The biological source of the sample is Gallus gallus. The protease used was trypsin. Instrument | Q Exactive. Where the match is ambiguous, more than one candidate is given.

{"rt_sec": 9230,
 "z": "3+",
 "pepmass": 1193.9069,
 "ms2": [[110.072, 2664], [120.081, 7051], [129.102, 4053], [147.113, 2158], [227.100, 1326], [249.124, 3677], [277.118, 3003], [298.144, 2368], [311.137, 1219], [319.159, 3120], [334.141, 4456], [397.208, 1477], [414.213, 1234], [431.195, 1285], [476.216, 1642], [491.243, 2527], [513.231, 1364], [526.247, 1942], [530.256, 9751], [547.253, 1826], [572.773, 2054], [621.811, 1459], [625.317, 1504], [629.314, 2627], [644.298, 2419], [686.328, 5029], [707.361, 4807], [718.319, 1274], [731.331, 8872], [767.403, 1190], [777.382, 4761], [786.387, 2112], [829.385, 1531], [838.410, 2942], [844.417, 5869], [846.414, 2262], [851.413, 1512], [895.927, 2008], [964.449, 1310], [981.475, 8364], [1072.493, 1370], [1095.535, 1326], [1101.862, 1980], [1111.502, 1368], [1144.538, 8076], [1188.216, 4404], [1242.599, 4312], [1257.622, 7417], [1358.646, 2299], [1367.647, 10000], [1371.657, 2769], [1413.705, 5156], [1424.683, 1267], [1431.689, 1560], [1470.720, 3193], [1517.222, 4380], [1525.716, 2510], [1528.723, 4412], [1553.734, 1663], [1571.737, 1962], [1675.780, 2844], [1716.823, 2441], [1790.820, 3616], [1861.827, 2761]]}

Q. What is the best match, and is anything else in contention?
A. FEGAAAGNKPEAVEVTFADFDGVLYHISNPNGDK
Confidence: 99%

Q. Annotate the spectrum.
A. immonium H = 110.07, immonium F = 120.08, y1-H2O = 129.10, y1 = 147.11, a2 = 249.12, b2 = 277.12, y3 = 319.16, b3 = 334.14, internal-PEAV = 397.21, internal-LYH = 414.21, b5 = 476.22, y9++ = 491.24, y5-NH3 = 513.23, internal-PEAVE = 526.25, y5 = 530.26, b6 = 547.25, y10++ = 572.77, b13++ = 621.81, internal-PEAVEV = 625.32, y11++ = 629.31, y6 = 644.30, b14++ = 686.33, y13++ = 707.36, b8 = 718.32, y7 = 731.33, b16-H2O++ = 777.38, b16++ = 786.39, b9-NH3 = 829.39, y15++ = 838.41, y8 = 844.42, b9 = 846.41, b17-NH3++ = 851.41, y16++ = 895.93, y9-NH3 = 964.45, y9 = 981.48, b11 = 1072.49, y32+++ = 1101.86, y10 = 1144.54, precursor-NH3+++ = 1188.22, b13 = 1242.60, y11 = 1257.62, y25-H2O++ = 1358.65, y25++ = 1367.65, b14 = 1371.66, y13 = 1413.71, y26++ = 1431.69, b15 = 1470.72, y28++ = 1517.22, b29++ = 1525.72, y14 = 1528.72, b16-H2O = 1553.73, y15 = 1675.78, y33++ = 1716.82, y16 = 1790.82